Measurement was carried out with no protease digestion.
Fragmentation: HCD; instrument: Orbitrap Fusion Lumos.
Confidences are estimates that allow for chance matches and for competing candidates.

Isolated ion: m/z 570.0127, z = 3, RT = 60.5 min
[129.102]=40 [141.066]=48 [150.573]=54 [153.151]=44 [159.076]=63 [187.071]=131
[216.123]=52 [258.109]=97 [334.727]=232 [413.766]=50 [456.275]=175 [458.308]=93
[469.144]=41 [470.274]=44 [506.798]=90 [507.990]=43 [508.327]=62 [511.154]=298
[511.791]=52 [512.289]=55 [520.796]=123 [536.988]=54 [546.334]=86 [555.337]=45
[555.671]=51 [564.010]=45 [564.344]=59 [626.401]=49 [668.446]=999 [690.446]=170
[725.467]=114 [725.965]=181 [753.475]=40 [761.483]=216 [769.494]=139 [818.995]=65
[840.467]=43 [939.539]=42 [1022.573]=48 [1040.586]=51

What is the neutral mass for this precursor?
1707.016 Da [(m/z − 1.00728) × 3].

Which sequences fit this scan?
1. ADAAKRLNVTPLARIV [99%]

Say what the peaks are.
159.076 = a2 | 187.071 = b2 | 258.109 = b3 | 334.727 = y6++ | 458.308 = y4 | 470.274 = b9++ | 507.990 = y14+++ | 508.327 = y14+++ 13C | 511.791 = b10-H2O++ | 512.289 = b10-H2O++ 13C | 520.796 = b10++ | 546.334 = y15+++ | 564.010 = parent-H2O+++ | 564.344 = parent-H2O+++ 13C | 626.401 = y11++ | 668.446 = y6 | 690.446 = y12++ | 725.965 = y13++ | 761.483 = y14++ | 769.494 = y7 | 818.995 = y15++ | 840.467 = b8 | 939.539 = b9 | 1022.573 = b10-H2O | 1040.586 = b10